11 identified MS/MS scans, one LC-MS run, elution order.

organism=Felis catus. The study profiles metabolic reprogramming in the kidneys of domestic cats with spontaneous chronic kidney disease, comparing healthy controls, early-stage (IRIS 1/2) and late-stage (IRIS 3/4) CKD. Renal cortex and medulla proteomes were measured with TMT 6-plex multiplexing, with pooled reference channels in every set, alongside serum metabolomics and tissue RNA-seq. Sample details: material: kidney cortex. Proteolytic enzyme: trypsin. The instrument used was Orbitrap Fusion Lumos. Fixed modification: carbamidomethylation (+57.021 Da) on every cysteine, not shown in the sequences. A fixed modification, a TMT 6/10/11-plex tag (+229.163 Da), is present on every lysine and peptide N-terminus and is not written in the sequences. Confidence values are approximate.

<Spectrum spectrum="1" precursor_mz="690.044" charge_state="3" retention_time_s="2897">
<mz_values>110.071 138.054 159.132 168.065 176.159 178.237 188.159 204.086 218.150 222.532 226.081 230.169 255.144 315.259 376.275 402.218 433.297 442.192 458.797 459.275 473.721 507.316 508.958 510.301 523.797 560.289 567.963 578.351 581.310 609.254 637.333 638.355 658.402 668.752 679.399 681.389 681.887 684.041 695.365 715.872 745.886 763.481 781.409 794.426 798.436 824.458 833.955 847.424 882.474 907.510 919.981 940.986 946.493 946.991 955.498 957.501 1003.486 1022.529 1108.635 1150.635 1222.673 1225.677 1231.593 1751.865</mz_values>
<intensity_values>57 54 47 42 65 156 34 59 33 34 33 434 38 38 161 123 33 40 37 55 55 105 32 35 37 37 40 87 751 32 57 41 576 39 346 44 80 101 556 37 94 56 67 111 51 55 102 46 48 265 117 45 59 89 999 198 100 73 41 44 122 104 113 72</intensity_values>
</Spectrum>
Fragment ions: 376.275 [y1] | 507.316 [y2] | 578.351 [y3] | 679.399 [y4] | 794.426 [y5] | 907.510 [y6] | 1022.529 [y7] | 798.436 [y10^2] | 833.955 [y11^2] | 402.218 [b2] | 560.289 [b4] | 459.275 [b5^2] | 523.797 [b6^2] | 581.310 [b7^2] | 695.365 [b9^2] | 745.886 [b10^2] | 781.409 [b11^2] | 684.041 [p-H2O^3] | 230.169 [cleaved tag]
Suggested sequence: GDASKEDIDTAMK (prob. 0.99)
Calculated mass: 2067.1127 Da
Backbone bonds with an ion: 11 of 12

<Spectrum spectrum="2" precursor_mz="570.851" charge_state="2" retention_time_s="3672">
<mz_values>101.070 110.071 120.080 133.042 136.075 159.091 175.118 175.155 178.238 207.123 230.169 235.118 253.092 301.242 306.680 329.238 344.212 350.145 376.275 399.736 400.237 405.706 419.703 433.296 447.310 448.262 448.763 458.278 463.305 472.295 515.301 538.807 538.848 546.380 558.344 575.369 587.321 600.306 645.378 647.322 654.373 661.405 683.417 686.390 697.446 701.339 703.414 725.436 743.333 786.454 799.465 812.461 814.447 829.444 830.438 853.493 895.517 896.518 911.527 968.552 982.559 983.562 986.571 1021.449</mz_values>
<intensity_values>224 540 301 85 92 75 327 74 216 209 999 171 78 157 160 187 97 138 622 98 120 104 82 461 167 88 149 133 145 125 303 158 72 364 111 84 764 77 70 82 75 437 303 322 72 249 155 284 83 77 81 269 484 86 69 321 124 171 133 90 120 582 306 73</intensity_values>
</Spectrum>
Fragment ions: 175.118 [y1] | 683.417 [y6] | 812.461 [y7] | 329.238 [b1] | 458.278 [b2] | 515.301 [b3] | 725.436 [b5] | 853.493 [b6] | 301.242 [a1] | 697.446 [a5] | 101.070 [imm Q] | 230.169 [cleaved tag]
Suggested sequence: VEGPLQIR (prob. 0.99)
Calculated mass: 1139.6865 Da
Backbone bonds with an ion: 6 of 7

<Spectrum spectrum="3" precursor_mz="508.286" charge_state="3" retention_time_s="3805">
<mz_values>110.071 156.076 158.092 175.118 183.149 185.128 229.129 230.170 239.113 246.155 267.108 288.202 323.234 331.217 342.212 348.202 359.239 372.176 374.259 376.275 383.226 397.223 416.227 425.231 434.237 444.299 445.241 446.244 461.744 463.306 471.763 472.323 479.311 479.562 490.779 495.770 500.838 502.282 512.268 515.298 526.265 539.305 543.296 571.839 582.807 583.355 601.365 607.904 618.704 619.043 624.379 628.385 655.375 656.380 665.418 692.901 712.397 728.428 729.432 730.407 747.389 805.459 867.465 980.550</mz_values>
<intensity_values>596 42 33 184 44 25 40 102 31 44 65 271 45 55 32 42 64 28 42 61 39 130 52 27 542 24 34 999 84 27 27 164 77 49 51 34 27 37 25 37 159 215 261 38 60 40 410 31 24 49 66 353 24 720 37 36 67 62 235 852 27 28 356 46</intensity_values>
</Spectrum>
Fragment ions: 175.118 [y1] | 246.155 [y2] | 359.239 [y3] | 472.323 [y4] | 601.365 [y5] | 730.407 [y6] | 867.465 [y7] | 434.237 [y7^2] | 980.550 [y8] | 490.779 [y8^2] | 539.305 [y9^2] | 331.217 [b1] | 446.244 [b2] | 543.296 [b3] | 656.380 [b4] | 397.223 [b5^2] | 461.744 [b6^2] | 526.265 [b7^2] | 582.807 [b8^2] | 158.092 [y1-NH3] | 229.129 [y2-NH3] | 342.212 [y3-NH3] | 583.355 [y5-H2O] | 712.397 [y6-H2O] | 425.231 [y7-H2O^2] | 515.298 [a3] | 628.385 [a4] | 502.282 [p-H2O^3] | 185.128 [internal LA] | 239.113 [internal HE-CO] | 267.108 [internal HE] | 348.202 [internal PLH] | 372.176 [internal EEL] | 110.071 [imm H] | 230.170 [cleaved tag]
Suggested sequence: TDPLHEELLAR (prob. 0.99)
Calculated mass: 1521.8354 Da
Backbone bonds with an ion: 10 of 10

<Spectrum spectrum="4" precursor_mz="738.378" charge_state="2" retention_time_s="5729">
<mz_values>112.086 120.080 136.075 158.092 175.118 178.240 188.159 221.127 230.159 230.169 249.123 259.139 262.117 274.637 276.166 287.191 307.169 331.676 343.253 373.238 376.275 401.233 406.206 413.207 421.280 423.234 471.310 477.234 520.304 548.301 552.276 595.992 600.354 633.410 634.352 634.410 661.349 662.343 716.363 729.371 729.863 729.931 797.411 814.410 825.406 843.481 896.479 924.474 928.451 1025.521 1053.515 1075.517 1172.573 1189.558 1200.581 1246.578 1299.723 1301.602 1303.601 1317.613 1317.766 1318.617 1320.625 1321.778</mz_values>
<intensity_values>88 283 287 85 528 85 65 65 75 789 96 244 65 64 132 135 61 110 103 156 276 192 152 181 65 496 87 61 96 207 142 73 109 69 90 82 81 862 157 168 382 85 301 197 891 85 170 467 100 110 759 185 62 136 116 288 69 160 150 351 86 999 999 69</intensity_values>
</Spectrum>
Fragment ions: 175.118 [y1] | 276.166 [y2] | 423.234 [y3] | 552.276 [y4] | 814.410 [y6] | 928.451 [y7] | 1075.517 [y8] | 1189.558 [y9] | 287.191 [b1] | 401.233 [b2] | 548.301 [b3] | 662.343 [b4] | 825.406 [b5] | 924.474 [b6] | 1053.515 [b7] | 1200.581 [b8] | 158.092 [y1-NH3] | 259.139 [y2-NH3] | 406.206 [y3-NH3] | 373.238 [a2] | 520.304 [a3] | 634.352 [a4] | 797.411 [a5] | 896.479 [a6] | 1025.521 [a7] | 729.371 [p-H2O^2] | 729.863 [p-NH3^2] | 221.127 [internal FT-CO] | 249.123 [internal FT] | 262.117 [internal NF] | 477.234 [internal VEFT] | 112.086 [imm R-NH3] | 120.080 [imm F] | 136.075 [imm Y] | 230.169 [cleaved tag]
Suggested sequence: GNFNYVEFTR (prob. 0.99)
Calculated mass: 1474.7408 Da
Backbone bonds with an ion: 9 of 9

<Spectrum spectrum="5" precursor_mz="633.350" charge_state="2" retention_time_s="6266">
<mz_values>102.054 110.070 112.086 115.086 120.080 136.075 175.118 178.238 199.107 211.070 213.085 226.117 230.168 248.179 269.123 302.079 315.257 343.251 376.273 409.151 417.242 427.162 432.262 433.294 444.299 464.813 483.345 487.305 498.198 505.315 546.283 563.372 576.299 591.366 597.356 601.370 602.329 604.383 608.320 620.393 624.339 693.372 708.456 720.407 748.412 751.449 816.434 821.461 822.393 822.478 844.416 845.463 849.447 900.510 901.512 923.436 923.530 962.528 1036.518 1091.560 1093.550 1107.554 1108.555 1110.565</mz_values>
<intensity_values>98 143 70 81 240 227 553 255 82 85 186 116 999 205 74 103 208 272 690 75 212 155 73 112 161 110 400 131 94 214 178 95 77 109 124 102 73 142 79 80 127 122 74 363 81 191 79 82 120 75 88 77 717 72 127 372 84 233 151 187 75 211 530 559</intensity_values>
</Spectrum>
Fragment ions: 175.118 [y1] | 417.242 [y3] | 546.283 [y4] | 822.393 [y6] | 923.436 [y7] | 343.251 [b1] | 444.299 [b2] | 591.366 [b3] | 720.407 [b4] | 849.447 [b5] | 962.528 [b6] | 315.257 [a1] | 563.372 [a3] | 624.339 [p-H2O^2] | 102.054 [imm E] | 112.086 [imm R-NH3] | 120.080 [imm F] | 230.168 [cleaved tag]
Suggested sequence: LTFEELER (prob. 0.99)
Calculated mass: 1264.6866 Da
Backbone bonds with an ion: 7 of 7

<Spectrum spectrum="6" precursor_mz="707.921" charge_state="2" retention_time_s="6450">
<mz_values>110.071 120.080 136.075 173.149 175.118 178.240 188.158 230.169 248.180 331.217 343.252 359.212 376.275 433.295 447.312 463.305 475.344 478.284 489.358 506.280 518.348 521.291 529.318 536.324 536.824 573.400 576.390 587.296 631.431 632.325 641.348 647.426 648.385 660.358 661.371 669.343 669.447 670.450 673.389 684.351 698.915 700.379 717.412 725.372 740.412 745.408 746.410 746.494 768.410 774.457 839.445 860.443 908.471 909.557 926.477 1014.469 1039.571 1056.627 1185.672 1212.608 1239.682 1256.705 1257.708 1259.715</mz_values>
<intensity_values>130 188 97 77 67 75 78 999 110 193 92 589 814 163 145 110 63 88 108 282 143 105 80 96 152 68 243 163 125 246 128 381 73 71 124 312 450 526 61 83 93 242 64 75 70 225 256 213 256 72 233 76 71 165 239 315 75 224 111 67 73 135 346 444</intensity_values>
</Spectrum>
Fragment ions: 376.275 [y1] | 489.358 [y2] | 576.390 [y3] | 647.426 [y4] | 746.494 [y5] | 909.557 [y6] | 1056.627 [y7] | 359.212 [b1] | 506.280 [b2] | 669.343 [b3] | 768.410 [b4] | 839.445 [b5] | 926.477 [b6] | 1039.571 [b7] | 908.471 [b6-H2O] | 331.217 [a1] | 478.284 [a2] | 641.348 [a3] | 740.412 [a4] | 698.915 [p-H2O^2] | 120.080 [imm F] | 136.075 [imm Y] | 230.169 [cleaved tag]
Suggested sequence: EFYVASIK (prob. 0.99)
Calculated mass: 1413.8273 Da
Backbone bonds with an ion: 7 of 7

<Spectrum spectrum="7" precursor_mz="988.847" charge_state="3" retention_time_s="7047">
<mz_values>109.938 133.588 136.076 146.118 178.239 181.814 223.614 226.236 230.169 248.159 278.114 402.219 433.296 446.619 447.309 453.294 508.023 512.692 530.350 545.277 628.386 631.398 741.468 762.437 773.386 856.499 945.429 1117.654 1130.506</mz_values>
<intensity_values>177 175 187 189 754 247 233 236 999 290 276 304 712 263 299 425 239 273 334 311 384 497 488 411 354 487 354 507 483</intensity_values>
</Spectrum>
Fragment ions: 433.296 [y2] | 453.294 [y4^2] | 1117.654 [y6] | 402.219 [b2] | 628.386 [b4] | 741.468 [b5] | 856.499 [b6] | 230.169 [cleaved tag]
Suggested sequence: GDILLDENCCVESLPDKDGK (prob. 0.90)
Calculated mass: 2963.5189 Da
Backbone bonds with an ion: 7 of 19

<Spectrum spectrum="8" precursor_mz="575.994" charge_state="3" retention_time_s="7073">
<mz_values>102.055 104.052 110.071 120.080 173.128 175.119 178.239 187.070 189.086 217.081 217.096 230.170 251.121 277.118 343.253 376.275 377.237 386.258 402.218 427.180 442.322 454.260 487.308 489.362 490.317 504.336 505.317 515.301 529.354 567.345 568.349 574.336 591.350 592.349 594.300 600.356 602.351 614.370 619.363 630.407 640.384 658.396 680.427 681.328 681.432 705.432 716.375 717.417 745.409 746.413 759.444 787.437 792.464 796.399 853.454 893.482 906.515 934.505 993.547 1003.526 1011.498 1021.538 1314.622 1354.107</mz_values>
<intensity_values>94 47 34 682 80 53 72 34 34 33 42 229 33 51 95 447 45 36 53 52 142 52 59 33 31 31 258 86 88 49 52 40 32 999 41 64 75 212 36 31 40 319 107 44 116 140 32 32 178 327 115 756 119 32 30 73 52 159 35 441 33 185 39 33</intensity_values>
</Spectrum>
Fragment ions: 376.275 [y1] | 505.317 [y2] | 592.349 [y3] | 705.432 [y4] | 792.464 [y5] | 343.253 [b1] | 442.322 [b2] | 529.354 [b3] | 658.396 [b4] | 787.437 [b5] | 934.505 [b6] | 1021.538 [b7] | 487.308 [y2-H2O] | 574.336 [y3-H2O] | 640.384 [b4-H2O] | 1003.526 [b7-H2O] | 759.444 [a5] | 906.515 [a6] | 993.547 [a7] | 189.086 [internal SE-CO] | 217.081 [internal SE] | 277.118 [internal EF] | 102.055 [imm E] | 120.080 [imm F] | 230.170 [cleaved tag]
Suggested sequence: LVSEEFSISEK (prob. 0.99)
Calculated mass: 1724.9602 Da
Backbone bonds with an ion: 10 of 10

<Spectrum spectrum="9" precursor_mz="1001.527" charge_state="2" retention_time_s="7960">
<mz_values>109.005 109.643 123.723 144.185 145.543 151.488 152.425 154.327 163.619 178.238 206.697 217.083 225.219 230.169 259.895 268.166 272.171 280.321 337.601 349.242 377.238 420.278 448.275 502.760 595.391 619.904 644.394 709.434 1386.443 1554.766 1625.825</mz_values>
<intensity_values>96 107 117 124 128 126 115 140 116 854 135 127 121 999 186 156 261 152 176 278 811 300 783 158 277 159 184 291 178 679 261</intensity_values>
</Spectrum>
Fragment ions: 272.171 [y2] | 595.391 [y5] | 709.434 [y6] | 1554.766 [y13] | 377.238 [b1] | 448.275 [b2] | 644.394 [b4] | 349.242 [a1] | 420.278 [a2] | 268.166 [internal APV] | 230.169 [cleaved tag]
Suggested sequence: FAPVCSICENPIIPR (prob. 0.90)
Calculated mass: 2001.0379 Da
Backbone bonds with an ion: 6 of 14

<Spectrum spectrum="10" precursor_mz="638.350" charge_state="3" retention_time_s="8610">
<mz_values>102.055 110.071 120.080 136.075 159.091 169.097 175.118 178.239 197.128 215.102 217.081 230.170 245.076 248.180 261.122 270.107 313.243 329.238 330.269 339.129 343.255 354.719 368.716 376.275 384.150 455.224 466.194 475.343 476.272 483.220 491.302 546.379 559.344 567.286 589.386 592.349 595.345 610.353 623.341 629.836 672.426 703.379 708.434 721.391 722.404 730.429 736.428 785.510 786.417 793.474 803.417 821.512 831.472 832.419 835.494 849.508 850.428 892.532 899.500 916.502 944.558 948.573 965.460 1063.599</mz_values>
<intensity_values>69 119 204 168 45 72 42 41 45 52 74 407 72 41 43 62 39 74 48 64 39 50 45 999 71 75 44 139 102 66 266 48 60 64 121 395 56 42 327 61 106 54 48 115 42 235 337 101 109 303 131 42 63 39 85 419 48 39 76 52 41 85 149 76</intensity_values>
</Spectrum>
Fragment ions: 376.275 [y1] | 491.302 [y2] | 592.349 [y3] | 721.391 [y4] | 850.428 [y5] | 965.460 [y6] | 329.238 [b1] | 476.272 [b2] | 623.341 [b3] | 736.428 [b4] | 849.508 [b5] | 948.573 [b6] | 1063.599 [b7] | 703.379 [y4-H2O] | 832.419 [y5-H2O] | 559.344 [b3-CH4SO] | 672.426 [b4-CH4SO] | 785.510 [b5-CH4SO] | 595.345 [a3] | 708.434 [a4] | 821.512 [a5] | 215.102 [internal VD] | 217.081 [internal TD] | 245.076 [internal DE] | 102.055 [imm E] | 120.080 [imm F] | 230.170 [cleaved tag]
Suggested sequence: VM[+15.9949]FLLVDEETDK (prob. 0.99)
Calculated mass: 1912.0269 Da
Backbone bonds with an ion: 11 of 11

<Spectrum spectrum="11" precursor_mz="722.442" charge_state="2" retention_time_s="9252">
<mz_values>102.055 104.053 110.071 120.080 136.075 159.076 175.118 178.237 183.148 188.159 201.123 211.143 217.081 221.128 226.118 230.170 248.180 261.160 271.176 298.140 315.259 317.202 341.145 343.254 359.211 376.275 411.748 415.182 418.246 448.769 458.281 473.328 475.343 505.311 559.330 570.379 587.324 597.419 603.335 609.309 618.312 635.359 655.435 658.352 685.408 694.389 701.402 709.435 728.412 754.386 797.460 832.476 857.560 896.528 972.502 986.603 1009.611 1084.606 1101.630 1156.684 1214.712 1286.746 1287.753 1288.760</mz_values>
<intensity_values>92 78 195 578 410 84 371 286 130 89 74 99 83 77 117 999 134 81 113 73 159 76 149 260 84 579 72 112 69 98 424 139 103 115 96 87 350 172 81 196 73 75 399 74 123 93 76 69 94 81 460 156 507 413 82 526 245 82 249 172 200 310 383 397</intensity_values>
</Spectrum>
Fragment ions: 175.118 [y1] | 857.560 [y7] | 986.603 [y8] | 1101.630 [y9] | 343.254 [b1] | 458.281 [b2] | 587.324 [b3] | 797.460 [b5] | 896.528 [b6] | 1009.611 [b7] | 1156.684 [b8] | 271.176 [y2-NH3] | 418.246 [y3-NH3] | 1084.606 [y9-NH3] | 315.259 [a1] | 559.330 [a3] | 102.055 [imm E] | 120.080 [imm F] | 230.170 [cleaved tag]
Suggested sequence: IDEPLVLFLR (prob. 0.99)
Calculated mass: 1442.8700 Da
Backbone bonds with an ion: 8 of 9